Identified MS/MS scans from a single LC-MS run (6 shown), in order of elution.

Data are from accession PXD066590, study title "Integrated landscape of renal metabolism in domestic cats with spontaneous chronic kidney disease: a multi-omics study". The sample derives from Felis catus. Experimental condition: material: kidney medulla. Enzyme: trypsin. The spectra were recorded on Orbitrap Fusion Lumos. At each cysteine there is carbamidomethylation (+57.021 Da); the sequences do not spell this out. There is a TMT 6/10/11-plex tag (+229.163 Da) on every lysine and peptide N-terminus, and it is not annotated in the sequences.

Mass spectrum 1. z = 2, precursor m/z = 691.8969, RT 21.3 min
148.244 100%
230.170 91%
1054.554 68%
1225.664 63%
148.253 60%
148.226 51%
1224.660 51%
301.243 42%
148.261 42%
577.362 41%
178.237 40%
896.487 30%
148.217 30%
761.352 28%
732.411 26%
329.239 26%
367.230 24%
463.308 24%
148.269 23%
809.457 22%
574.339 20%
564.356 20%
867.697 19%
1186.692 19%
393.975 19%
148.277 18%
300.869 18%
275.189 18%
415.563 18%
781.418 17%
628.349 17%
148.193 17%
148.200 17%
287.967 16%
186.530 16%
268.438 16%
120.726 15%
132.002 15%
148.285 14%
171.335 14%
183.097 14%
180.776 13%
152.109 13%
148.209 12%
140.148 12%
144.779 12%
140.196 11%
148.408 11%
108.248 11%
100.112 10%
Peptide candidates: {"VSASSASTSK": "near certain, 99%"}
Molecular formula: C52[13C]8H105N13[15N]2O21; Explained intensity: 27%; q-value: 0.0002
Ion assignments: y2+ at 463.31, y3+ at 564.36, y6+ at 809.46, y7+ at 896.49, y9+ at 1054.55, b1+ at 329.24, b4+ at 574.34, b6+ at 732.41, a1+ at 301.24, whole tag at 230.17

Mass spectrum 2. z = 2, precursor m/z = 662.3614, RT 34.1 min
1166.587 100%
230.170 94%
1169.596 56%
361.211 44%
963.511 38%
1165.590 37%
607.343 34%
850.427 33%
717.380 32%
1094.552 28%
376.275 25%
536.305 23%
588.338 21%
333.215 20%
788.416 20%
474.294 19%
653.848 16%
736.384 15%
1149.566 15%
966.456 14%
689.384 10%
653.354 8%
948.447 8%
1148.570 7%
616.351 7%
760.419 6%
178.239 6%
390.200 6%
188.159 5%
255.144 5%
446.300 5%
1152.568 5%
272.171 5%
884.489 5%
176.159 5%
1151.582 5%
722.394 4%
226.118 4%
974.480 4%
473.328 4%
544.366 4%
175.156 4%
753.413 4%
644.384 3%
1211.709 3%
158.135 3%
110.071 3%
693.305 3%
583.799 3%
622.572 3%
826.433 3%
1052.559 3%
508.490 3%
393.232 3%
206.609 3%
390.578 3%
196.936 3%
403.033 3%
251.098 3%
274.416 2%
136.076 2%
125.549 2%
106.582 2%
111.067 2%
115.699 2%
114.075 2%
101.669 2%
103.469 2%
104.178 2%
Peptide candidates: {"MLNEACK": "near certain, 99%"}
Molecular formula: C50[13C]8H100N12[15N]2O16S2; Explained intensity: 54%; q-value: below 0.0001
Ion assignments: y1+ at 376.28, y2+ at 536.31, y3+ at 607.34, y4+ at 736.38, y5+ at 850.43, y6+ at 963.51, b1+ at 361.21, b2+ at 474.29, b3+ at 588.34, b4+ at 717.38, b5+ at 788.42, b6+ at 948.45, a1+ at 333.22, a2+ at 446.30, a4+ at 689.38, a5+ at 760.42, parent-H2O++ at 653.35, parent-NH3++ at 653.85, whole tag at 230.17

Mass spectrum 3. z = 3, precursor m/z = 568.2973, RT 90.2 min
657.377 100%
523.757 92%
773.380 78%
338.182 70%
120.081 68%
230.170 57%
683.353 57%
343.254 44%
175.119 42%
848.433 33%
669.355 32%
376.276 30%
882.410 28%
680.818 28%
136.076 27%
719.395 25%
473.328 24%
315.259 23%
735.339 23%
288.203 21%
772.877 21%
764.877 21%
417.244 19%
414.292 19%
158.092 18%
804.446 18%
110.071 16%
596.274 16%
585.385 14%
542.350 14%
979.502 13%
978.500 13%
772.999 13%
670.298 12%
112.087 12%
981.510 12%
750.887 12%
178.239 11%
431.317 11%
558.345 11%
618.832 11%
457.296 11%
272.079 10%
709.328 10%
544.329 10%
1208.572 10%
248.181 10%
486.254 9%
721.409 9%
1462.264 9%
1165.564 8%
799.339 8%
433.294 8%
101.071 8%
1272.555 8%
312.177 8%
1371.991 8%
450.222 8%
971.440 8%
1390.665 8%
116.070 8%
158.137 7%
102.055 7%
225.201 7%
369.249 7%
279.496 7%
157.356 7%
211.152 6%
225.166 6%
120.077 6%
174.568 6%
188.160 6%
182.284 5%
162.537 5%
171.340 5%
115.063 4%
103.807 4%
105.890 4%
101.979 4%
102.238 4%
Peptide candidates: {"IAQDFFREEYR": "near certain, 99%"}
Molecular formula: C75[13C]4H116N19[15N]O22; Explained intensity: 53%; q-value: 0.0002
Ion assignments: y1+ at 175.12, y2+ at 338.18, y4+ at 596.27, y6++ at 450.22, y7++ at 523.76, y10++ at 680.82, b1+ at 343.25, b2+ at 414.29, b3+ at 542.35, b4+ at 657.38, b5+ at 804.45, b8++ at 618.83, b9++ at 683.35, y1-NH3+ at 158.09, y5-NH3+ at 735.34, y6-NH3+ at 882.41, y9-NH3+ at 1272.56, a1+ at 315.26, Imm-Q at 101.07, Imm-E at 102.06, Imm-R-NH3 at 112.09, Imm-F at 120.08, Imm-Y at 136.08, whole tag at 230.17

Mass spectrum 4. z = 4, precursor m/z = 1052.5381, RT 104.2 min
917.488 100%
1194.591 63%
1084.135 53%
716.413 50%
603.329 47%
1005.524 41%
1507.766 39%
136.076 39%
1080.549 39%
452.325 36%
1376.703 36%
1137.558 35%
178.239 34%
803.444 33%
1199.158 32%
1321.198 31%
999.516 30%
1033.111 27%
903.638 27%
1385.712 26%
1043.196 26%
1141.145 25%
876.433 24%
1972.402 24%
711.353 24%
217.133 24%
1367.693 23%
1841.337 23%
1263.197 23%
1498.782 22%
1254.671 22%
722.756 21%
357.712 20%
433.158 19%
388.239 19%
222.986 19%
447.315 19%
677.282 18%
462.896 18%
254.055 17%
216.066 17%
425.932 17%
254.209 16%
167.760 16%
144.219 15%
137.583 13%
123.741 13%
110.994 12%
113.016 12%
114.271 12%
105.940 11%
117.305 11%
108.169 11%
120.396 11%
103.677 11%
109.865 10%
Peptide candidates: {"SAQSLSNYNPFEDEDDTGSTVSEKEDVKAK": "very likely, 90%"}
Molecular formula: C169[13C]16H292N40[15N]4O66; Explained intensity: 43%; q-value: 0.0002
Ion assignments: y2+ at 447.32, y4+ at 903.64, y4++ at 452.33, y13++ at 1033.11, y14+++ at 722.76, y15++ at 1141.15, y22+++ at 1043.20, b2+ at 388.24, b4+ at 603.33, b5+ at 716.41, b6+ at 803.44, b7+ at 917.49, b8+ at 1080.55, b9+ at 1194.59, y17-NH3++ at 1254.67, y19-NH3++ at 1376.70, Imm-Y at 136.08

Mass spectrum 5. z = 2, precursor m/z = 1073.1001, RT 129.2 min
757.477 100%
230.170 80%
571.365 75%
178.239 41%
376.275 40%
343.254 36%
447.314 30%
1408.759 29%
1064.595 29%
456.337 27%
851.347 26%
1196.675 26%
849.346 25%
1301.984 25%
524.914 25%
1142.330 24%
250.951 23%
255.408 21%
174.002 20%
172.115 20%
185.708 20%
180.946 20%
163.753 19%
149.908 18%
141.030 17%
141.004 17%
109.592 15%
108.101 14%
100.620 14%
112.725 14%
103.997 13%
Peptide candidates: {"LIDAETTASAWPNVAK": "very likely, 90%"}
Molecular formula: C91[13C]8H159N21[15N]2O29; Explained intensity: 46%; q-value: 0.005
Ion assignments: y1+ at 376.28, y2+ at 447.31, y5+ at 757.48, b1+ at 343.25, b2+ at 456.34, b3+ at 571.37, parent-NH3++ at 1064.60, whole tag at 230.17

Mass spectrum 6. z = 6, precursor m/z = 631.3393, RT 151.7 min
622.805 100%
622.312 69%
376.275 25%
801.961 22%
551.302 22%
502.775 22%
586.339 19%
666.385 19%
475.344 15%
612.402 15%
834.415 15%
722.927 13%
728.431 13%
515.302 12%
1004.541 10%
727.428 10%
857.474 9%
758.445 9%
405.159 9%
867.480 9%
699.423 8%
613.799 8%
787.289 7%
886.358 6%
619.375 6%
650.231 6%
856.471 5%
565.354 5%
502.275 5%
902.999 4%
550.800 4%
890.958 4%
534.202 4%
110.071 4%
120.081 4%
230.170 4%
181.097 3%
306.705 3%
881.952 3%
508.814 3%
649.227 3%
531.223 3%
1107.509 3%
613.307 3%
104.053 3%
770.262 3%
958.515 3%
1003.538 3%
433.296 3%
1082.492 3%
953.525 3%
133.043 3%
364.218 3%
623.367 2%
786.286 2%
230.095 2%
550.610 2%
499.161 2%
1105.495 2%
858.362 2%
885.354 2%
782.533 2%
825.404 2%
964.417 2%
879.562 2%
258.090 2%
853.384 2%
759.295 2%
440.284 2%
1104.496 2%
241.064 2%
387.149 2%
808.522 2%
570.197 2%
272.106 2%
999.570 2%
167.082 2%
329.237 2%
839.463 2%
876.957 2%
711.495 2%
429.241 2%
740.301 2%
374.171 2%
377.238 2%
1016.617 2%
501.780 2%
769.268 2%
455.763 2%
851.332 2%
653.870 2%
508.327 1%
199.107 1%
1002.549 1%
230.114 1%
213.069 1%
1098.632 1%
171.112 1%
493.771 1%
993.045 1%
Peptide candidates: {"VADALTQAVAHMDDLPTAMSALSDLHAYKLR": "near certain, 99%"}
Molecular formula: C160[13C]8H274N42[15N]2O50S2; Explained intensity: 28%; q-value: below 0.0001
Ion assignments: y4+ at 808.52, y5+ at 879.56, y5++ at 440.28, y6+ at 1016.62, y6++ at 508.81, y7++ at 565.35, y7+++ at 377.24, y9++ at 666.39, y10++ at 722.93, y11++ at 758.45, y12++ at 801.96, y13++ at 867.48, y14++ at 903.00, y15++ at 953.53, b1+ at 329.24, b3+ at 515.30, b4+ at 586.34, b5+ at 699.42, b8+ at 999.57, b9+ at 1098.63, b11++ at 653.87, b14++ at 834.42, b15++ at 890.96, y16-H2O++ at 993.05, b14-H2O++ at 825.40, b15-H2O++ at 881.95, internal HMDD at 499.16, Imm-M at 104.05, Imm-H at 110.07, whole tag at 230.17